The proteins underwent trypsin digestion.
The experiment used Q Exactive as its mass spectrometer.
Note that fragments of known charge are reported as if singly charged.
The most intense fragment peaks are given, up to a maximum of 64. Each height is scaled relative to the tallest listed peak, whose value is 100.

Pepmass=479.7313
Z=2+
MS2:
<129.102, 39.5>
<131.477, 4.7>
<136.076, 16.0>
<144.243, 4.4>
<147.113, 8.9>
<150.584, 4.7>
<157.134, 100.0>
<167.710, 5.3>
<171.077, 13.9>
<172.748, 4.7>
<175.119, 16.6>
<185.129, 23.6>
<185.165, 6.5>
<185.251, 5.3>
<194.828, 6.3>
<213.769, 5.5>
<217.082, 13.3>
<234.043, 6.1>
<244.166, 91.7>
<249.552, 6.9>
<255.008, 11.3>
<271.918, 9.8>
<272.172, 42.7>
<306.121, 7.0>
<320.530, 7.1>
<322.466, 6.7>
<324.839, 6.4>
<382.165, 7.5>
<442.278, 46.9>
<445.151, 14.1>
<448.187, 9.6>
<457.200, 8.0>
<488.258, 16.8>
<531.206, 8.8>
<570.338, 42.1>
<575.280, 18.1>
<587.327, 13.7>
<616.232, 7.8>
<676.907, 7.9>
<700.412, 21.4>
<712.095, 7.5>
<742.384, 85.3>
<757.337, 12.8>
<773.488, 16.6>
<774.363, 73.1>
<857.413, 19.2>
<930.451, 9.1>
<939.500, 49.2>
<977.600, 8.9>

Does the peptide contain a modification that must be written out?
None.

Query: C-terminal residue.
That is arginine (R).

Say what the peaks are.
{"175.119": "y(1) +R", "272.172": "y(2) +P", "442.278": "y(4) +GL", "570.338": "y(5) +Q", "742.384": "y(7) +GD", "857.413": "y(8) +D", "217.082": "b(2) +TD"}

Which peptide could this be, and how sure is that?
TDGDQGLPR (99%)

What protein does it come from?
Pentatricopeptide repeat-containing protein At3g59040 (At3g59040, Q9LYT2), residues 95 to 103; the same sequence is also encoded elsewhere (other genes: 3).

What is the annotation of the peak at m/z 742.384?
Identity of m/z 742.384: y(7) - the last 7 residues (GDQGLPR), charge 1+.

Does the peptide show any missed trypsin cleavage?
The peptide contains none.